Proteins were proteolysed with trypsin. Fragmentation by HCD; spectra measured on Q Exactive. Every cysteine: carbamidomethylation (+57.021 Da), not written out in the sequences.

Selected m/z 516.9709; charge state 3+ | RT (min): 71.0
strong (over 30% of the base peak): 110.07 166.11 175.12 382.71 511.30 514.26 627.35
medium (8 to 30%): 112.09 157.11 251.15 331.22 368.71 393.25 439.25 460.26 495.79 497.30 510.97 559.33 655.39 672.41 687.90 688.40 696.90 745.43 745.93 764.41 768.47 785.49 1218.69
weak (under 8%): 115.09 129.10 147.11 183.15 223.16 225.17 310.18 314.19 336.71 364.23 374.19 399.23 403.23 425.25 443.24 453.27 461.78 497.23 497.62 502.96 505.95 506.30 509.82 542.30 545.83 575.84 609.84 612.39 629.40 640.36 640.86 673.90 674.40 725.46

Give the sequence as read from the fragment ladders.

The precursor at m/z 516.9709, charge 3+, has a neutral mass of 1547.891 Da.

y series, read from the C-terminus, starting from water plus a proton (19.018):
y1 175.12: +156.10 = R
y2 331.22: +156.10 = R
y3 460.26: +129.04 = E
y4 559.33: +99.07 = V
y5 672.41: +113.08 = L/I
y6 785.49: +113.08 = L/I
Spacing between the final y ion and MH+: 763.41 = a gap, not read here

b ions, from the N-terminus, starting at a proton (1.007):
b? 399.23: +398.22 = a gap, not read here
b? 514.26: +115.03 = D
b? 627.35: +113.09 = L/I
b? 764.41: +137.06 = H
b? 1218.69: +454.28 = a gap, not read here
Spacing between the final b ion and MH+ minus water: 312.20 = perhaps R + R

What the steps support is [398.22 Da]DLHLLVERR; they leave the rest open. Any L could be I.

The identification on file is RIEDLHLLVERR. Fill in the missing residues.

398.22: RIE, 398.228 by calculation
Whole peptide: calculated 1547.890 Da, measured 1547.891.

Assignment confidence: very strong, 99%
Fragment matches: 175.12 [y1+]; 331.22 [y2+]; 166.11 [y2++]; 460.26 [y3+]; 559.33 [y4+]; 672.41 [y5+]; 336.71 [y5++]; 785.49 [y6+]; 393.25 [y6++]; 461.78 [y7++]; 575.84 [y9++]; 640.36 [y10++]; 696.90 [y11++]; 399.23 [b3+]; 514.26 [b4+]; 627.35 [b5+]; 764.41 [b6+]; 382.71 [b6++]; 439.25 [b7++]; 495.79 [b8++]; 1218.69 [b10+]; 609.84 [b10++]; 687.90 [b11++]; 157.11 [y1-H2O+]; 314.19 [y2-NH3+]; 443.24 [y3-NH3+]; 542.30 [y4-NH3+]; 655.39 [y5-NH3+]; 768.47 [y6-NH3+]; 453.27 [y7-NH3++]; 509.82 [y8-NH3++]; 497.23 [b4-NH3+]; 374.19 [b6-NH3++]; 510.97 [parent-H2O+++]; 511.30 [parent-NH3+++]; 223.16 [int. LH-CO]; 251.15 [int. LH]; 364.23 [int. LHL]; 110.07 [H immonium]; 112.09 [R-NH3 immonium]; 640.86 [y10++ M+1]; 688.40 [b11++ M+1]